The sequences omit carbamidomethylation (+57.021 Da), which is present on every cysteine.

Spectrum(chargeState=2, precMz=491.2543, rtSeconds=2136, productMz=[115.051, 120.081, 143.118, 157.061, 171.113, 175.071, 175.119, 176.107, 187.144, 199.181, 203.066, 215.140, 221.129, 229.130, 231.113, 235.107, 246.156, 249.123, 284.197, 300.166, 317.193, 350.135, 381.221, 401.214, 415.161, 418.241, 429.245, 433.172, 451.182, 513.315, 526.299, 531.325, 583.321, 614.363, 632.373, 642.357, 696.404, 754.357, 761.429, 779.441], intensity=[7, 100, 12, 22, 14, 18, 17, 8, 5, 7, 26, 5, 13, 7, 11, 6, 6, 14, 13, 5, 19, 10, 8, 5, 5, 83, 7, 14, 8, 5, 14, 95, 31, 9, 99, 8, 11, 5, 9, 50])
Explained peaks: {"120.08": "F immonium", "175.07": "a2+", "175.12": "y1+", "187.14": "internal TL-CO", "203.07": "b2+", "215.14": "internal TL", "221.13": "internal FT-CO", "229.13": "y2-NH3+", "231.11": "internal FT-H2O", "246.16": "y2+", "249.12": "internal FT", "300.17": "y3-NH3+", "317.19": "y3+", "350.14": "b3+", "381.22": "y7-H2O++", "401.21": "y4-NH3+", "418.24": "y4+", "433.17": "b4-H2O+", "451.18": "b4+", "513.32": "y5-H2O+", "531.33": "y5+", "614.36": "y6-H2O+", "632.37": "y6+", "761.43": "y7-H2O+", "779.44": "y7+"}
Call: SN(deam)FTLTAAR
Estimated probability: 0.99
Runners-up: none found
Elemental formula: C42H68N12O15
Mass error: +1.4 ppm
Bonds covered: 7 of 8
Precursor neutral mass: 980.494 Da
Residues whose order the peaks leave open: S1-N2

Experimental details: The specimen is from Homo sapiens. Protease for the digest: trypsin. Fragmentation: HCD.